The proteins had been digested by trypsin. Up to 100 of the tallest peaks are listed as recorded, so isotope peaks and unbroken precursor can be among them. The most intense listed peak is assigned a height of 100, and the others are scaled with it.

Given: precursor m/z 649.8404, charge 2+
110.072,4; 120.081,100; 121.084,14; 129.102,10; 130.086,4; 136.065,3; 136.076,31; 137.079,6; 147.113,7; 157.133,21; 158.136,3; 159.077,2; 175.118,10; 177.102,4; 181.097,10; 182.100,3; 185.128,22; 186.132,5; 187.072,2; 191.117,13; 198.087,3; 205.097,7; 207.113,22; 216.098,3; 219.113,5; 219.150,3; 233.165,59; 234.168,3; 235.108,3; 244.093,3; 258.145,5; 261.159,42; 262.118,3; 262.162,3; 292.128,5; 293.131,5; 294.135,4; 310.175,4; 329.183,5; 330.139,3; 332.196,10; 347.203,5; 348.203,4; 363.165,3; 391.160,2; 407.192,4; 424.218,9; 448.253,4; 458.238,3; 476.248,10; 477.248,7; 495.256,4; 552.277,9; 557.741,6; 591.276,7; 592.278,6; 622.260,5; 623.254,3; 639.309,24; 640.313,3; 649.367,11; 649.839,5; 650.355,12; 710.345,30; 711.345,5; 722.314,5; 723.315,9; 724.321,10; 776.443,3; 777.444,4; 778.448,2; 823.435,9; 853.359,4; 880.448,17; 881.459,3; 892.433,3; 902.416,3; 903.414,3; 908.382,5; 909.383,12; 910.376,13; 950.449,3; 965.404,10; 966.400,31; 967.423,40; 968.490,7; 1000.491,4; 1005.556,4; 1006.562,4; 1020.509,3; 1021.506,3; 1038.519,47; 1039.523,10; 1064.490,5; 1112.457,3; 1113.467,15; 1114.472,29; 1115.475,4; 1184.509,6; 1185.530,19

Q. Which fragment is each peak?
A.
147.113	y1
310.175	y2
424.218	y3
495.256	y4
552.277	y5
639.309	y6
710.345	y7
823.435	y8
880.448	y9
1038.519	y11
261.159	b2
332.196	b3
476.248	b5
129.102	y1-18
130.086	y1-17
407.192	y3-17
477.248	y4-18
950.449	y10-17
1020.509	y11-18
458.238	b5-18
233.165	a2
448.253	a5
649.839	precursor^2+
159.077	AS internal
191.117	FA-28 internal
198.087	ASG-18 internal
216.098	ASG internal
219.113	FA internal
258.145	SGL internal
329.183	ASGL internal
330.139	SGAN internal
363.165	FASG internal
120.081	imm F
136.076	imm Y
121.084	imm F isotope
137.079	imm Y isotope
234.168	a2 isotope
262.162	b2 isotope
640.313	y6 isotope
711.345	y7 isotope
881.459	y9 isotope
1021.506	y11-18 isotope
1039.523	y11 isotope

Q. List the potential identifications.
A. IFASGLASGANYK (very strong)
Another precursor seems to contribute: IAFGGEMDEATR, 2+, precursor 648.80. Ions: y1 175.118, b2 185.128, y3 347.203, y5 591.276, y6 722.314, y8 908.382